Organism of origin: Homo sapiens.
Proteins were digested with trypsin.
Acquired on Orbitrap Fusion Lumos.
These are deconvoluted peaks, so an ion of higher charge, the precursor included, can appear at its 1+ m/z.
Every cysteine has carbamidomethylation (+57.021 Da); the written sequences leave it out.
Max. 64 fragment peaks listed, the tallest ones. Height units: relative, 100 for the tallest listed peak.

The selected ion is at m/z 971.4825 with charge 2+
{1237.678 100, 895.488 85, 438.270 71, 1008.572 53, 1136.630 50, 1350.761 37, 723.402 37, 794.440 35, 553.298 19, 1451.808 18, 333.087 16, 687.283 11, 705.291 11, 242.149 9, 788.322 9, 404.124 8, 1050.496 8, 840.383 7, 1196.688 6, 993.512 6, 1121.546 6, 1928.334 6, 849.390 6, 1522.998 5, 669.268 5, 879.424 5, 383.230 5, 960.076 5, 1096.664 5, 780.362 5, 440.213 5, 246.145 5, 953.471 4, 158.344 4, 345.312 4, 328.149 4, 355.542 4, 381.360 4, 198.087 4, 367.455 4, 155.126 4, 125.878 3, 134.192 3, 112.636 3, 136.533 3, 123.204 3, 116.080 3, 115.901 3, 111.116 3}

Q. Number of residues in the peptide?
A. Residue count: 19.

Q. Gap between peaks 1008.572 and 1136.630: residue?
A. The spacing of 128.058 matches glutamine (Q), whose residue mass is 128.059.

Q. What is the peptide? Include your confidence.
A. ACGDSTLTQITAGLDPVGR[Label:13C(6)15N(4)]
Confidence: confident

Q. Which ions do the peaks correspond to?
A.
242.149 → y2
438.270 → y4
553.298 → y5
723.402 → y7
794.440 → y8
895.488 → y9
1008.572 → y10
1136.630 → y11
1237.678 → y12
1350.761 → y13
1451.808 → y14
404.124 → b4
705.291 → b7
687.283 → b7-H2O
788.322 → b8-H2O
333.087 → int(CGD)

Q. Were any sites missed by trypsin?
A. No, none.

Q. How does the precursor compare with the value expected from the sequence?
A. The theoretical value, m/z 971.4823, yields a relative error of +0.2 ppm.

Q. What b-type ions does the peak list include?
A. b4 and b7.